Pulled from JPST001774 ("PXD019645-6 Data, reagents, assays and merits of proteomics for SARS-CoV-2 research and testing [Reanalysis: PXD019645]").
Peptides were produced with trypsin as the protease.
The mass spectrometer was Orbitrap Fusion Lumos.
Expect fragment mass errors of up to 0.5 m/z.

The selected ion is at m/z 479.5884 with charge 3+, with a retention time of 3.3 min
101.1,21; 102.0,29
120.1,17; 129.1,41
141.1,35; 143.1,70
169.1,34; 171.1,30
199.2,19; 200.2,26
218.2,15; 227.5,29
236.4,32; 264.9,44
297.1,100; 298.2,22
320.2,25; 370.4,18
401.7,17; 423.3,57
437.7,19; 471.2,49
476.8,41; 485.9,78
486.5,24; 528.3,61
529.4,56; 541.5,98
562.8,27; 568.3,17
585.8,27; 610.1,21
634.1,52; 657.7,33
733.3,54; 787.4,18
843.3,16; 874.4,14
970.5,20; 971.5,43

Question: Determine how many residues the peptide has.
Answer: The peptide is 14 residues long.

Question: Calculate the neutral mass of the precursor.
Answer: The calculation (m/z − 1.00728) × 3 returns 1435.743 Da.

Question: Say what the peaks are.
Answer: y(1)-18 = 129.1, a(2) = 143.1, b(2) = 171.1, y(4)^2 = 236.4, y(5)^2 = 264.9, y(12)^3 = 423.3, y(8)^2 = 437.7, y(4) = 471.2, y(9)^2 = 485.9, y(5) = 528.3, y(11)^2 = 585.8, y(12)^2 = 634.1, y(6) = 657.7, y(9) = 970.5

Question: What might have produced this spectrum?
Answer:
1) VAPAQPSEEGPARK | 99%

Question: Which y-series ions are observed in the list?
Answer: y4, y5, y6, y8, y9, y11 and y12.